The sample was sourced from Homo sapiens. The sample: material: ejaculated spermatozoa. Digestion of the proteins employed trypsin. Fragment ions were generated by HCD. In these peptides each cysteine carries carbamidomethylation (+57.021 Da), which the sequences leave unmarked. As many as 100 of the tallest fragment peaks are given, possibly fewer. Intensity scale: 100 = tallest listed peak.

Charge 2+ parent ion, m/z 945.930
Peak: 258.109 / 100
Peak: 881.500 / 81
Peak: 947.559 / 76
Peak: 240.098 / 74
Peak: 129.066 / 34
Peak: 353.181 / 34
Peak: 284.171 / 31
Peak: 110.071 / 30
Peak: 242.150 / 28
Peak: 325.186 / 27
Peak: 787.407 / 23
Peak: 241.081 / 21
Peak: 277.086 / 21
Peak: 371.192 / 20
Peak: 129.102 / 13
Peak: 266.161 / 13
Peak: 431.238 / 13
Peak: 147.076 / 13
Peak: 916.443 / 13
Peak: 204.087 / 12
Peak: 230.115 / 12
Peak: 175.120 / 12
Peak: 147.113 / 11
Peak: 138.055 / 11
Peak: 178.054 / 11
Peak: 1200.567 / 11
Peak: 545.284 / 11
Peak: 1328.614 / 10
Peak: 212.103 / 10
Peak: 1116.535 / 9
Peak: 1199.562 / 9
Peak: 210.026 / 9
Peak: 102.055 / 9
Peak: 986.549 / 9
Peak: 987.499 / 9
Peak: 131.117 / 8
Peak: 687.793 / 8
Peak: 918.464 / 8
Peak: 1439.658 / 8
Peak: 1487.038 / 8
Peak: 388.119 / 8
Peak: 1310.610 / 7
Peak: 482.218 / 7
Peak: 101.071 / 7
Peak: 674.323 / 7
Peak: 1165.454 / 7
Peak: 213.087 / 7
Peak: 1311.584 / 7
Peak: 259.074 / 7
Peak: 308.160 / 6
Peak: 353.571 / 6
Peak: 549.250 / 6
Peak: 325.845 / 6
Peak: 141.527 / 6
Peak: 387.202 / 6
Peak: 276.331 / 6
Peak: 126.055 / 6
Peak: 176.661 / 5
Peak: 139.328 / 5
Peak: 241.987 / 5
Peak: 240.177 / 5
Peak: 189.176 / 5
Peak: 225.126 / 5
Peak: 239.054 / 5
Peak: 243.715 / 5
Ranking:
* EQIQEM[Oxidation]EAELENFHK | 0.99
Bond coverage: 11 of 14
Protein's organism: Homo sapiens
Observed mass: 1889.845 Da
Marked peaks:
Q immonium	101.071
a(1)+	102.055
H immonium	110.071
y(1)-H2O+	129.102
y(1)+	147.113
a(2)+	230.115
b(2)-H2O+	240.098
b(2)-NH3+	241.081
int(QI)	242.150
b(2)+	258.109
int(EM[Oxidation]-H2O)	259.074
y(2)-H2O+	266.161
int(EM[Oxidation])	277.086
y(2)+	284.171
b(3)-H2O+	353.181
b(3)+	371.192
y(3)+	431.238
b(4)-NH3+	482.218
y(4)+	545.284
y(5)+	674.323
y(11)-H2O++	687.793
y(6)+	787.407
y(7)+	916.443
y(8)+	987.499
y(9)+	1116.535
y(10)-CH4SO+	1199.562
y(10)-CH4SO+ 13C	1200.567
y(11)-CH4SO+	1328.614